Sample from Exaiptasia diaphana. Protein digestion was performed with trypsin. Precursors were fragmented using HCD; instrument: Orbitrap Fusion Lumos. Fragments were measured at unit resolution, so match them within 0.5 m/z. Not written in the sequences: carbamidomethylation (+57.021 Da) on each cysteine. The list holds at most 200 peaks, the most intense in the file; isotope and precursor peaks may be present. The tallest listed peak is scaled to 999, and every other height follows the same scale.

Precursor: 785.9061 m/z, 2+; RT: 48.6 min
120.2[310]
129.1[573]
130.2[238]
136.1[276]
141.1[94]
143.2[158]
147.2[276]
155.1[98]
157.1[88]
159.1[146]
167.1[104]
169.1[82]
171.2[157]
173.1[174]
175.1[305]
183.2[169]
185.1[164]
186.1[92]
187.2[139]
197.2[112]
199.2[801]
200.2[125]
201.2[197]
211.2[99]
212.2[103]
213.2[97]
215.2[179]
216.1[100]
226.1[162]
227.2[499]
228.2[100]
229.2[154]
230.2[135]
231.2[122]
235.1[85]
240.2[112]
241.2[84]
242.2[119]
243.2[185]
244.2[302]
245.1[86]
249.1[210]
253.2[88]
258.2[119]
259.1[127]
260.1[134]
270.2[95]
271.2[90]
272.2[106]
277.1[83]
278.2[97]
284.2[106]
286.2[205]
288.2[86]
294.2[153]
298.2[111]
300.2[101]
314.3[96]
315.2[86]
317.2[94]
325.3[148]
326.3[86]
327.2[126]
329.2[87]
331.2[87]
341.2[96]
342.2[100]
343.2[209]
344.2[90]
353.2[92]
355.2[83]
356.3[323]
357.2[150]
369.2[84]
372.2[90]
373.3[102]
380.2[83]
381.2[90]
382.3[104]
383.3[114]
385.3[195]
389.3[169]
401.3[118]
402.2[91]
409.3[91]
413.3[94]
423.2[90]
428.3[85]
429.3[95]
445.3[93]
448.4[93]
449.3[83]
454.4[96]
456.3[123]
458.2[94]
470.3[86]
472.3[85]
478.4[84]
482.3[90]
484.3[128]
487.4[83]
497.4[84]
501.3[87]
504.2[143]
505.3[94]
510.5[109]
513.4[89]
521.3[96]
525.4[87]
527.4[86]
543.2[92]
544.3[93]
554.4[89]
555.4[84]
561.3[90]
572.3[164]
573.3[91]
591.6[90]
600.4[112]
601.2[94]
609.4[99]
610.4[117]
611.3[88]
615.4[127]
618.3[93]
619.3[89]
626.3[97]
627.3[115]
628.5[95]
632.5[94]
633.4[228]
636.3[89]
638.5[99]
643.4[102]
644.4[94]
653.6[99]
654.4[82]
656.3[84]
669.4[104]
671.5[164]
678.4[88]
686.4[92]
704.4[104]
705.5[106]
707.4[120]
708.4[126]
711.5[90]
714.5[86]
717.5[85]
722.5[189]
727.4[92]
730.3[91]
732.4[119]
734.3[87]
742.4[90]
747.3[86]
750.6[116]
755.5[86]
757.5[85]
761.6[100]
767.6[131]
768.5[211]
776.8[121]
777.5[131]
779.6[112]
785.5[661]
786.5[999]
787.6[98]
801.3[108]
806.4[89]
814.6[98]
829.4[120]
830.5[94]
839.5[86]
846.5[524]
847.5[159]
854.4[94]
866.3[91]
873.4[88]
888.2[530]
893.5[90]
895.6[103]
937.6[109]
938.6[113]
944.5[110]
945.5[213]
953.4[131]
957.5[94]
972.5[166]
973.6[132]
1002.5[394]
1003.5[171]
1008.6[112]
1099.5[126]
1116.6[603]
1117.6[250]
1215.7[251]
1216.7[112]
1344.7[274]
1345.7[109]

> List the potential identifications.
* LIEVNGVNVEDVDR: very strong

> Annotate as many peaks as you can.
mz,ion
199.2,a2
1116.6,y10
846.5,y7
227.2,b2
1002.5,y9
356.3,b3
175.1,y1
1344.7,y12
1215.7,y11
1117.6,y10 isotope
633.4,y5
945.5,y8
1003.5,y9 isotope
389.3,y3
847.5,y7 isotope
504.2,y4
732.4,y6
938.6,b9
1216.7,y11 isotope
1345.7,y12 isotope
609.4,b6-NH3
626.3,b6
157.1,y1-H2O
839.5,b8

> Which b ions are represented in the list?
b2, b3, b6, b8 and b9.

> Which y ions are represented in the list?
y1, y3, y4, y5, y6, y7, y8, y9, y10, y11 and y12.

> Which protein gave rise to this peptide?
Unconventional myosin-XVIIIa-like (A0A913Y5Z6), residues 385 to 398; number of other genes with the same peptide: 3.